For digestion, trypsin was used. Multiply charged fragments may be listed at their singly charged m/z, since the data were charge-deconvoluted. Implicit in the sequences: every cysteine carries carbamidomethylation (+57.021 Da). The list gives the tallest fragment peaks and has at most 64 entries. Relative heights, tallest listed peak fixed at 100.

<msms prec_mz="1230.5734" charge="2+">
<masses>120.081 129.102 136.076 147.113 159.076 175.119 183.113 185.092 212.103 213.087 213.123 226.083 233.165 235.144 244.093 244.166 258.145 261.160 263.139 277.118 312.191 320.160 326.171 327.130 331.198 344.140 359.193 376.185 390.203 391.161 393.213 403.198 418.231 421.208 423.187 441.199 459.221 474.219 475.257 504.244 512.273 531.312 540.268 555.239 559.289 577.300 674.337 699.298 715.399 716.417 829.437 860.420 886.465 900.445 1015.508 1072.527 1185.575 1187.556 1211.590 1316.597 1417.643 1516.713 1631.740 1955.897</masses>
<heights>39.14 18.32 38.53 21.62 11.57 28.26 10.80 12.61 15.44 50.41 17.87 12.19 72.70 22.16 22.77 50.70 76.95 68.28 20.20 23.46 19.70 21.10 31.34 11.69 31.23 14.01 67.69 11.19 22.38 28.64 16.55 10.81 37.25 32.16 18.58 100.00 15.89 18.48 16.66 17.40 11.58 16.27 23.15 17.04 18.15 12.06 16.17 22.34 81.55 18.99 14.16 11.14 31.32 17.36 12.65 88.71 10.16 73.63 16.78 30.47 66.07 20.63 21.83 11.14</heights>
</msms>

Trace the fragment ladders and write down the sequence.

Converting the precursor at m/z 1230.5734 (2+) to neutral mass gives 2459.132 Da.

Start at 19.018 (water plus a proton) and follow the y series from the C-terminus:
y1 147.113: +128.095 = K
y2 244.166: +97.053 = P
y3 331.198: +87.032 = S
y4 418.231: +87.033 = S
y5 531.312: +113.081 = L/I
y7 715.399: +184.087 = tentatively P + S, order unknown
y8 829.437: +114.038 = N
y9 886.465: +57.028 = G
y10 1015.508: +129.043 = E
y11 1072.527: +57.019 = G
y12 1187.556: +115.029 = perhaps D
y13 1316.597: +129.041 = E
y14 1417.643: +101.046 = T
y15 1516.713: +99.070 = V
y16 1631.740: +115.027 = D
Beyond the last y ion, up to the whole peptide (MH+): 828.40 = a gap, left open

b ladder from the N-terminus, baseline proton = 1.007:
b2 261.160: +260.153 = tentatively F + L/I, order unknown
b3 390.203: +129.043 = E
b4 504.244: +114.041 = N

Between the cleavages of b 504.244 and y 1631.740, by the precursor mass: 325.16 = a gap, left open

Reading, N- to C-terminus: [260.153 Da]EN[325.16 Da]DVTE[115.029 Da]GEGN[184.087 Da]LSSPK (unresolved stretches are given as masses). Mass does not tell L from I, so L stands for either.

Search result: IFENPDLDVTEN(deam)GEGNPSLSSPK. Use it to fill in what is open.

IF weighs 260.152, for the gap of 260.153.
PDL weighs 325.164, for the gap of 325.16.
N(deam) weighs 115.027, for the gap of 115.029.
PS weighs 184.085, for the gap of 184.087.
Its calculated mass is 2459.134 Da, and the precursor gives 2459.132.

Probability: 99%
Peak identities: 120.081 [Imm-F] | 129.102 [y1-H2O] | 147.113 [y1] | 185.092 [internal PS] | 212.103 [internal NP] | 213.087 [internal PD] | 226.083 [internal EN-H2O] | 233.165 [a2] | 244.093 [internal EN] | 244.166 [y2] | 261.160 [b2] | 277.118 [internal FE] | 326.171 [internal PDL] | 327.130 [internal NPD] | 331.198 [y3] | 390.203 [b3] | 391.161 [internal FEN] | 418.231 [y4] | 441.199 [internal PDLD] | 504.244 [b4] | 531.312 [y5] | 540.268 [internal PDLDV] | 699.298 [b6-NH3] | 715.399 [y7] | 829.437 [y8] | 886.465 [y9] | 1015.508 [y10] | 1072.527 [y11] | 1187.556 [y12] | 1316.597 [y13] | 1417.643 [y14] | 1516.713 [y15] | 1631.740 [y16]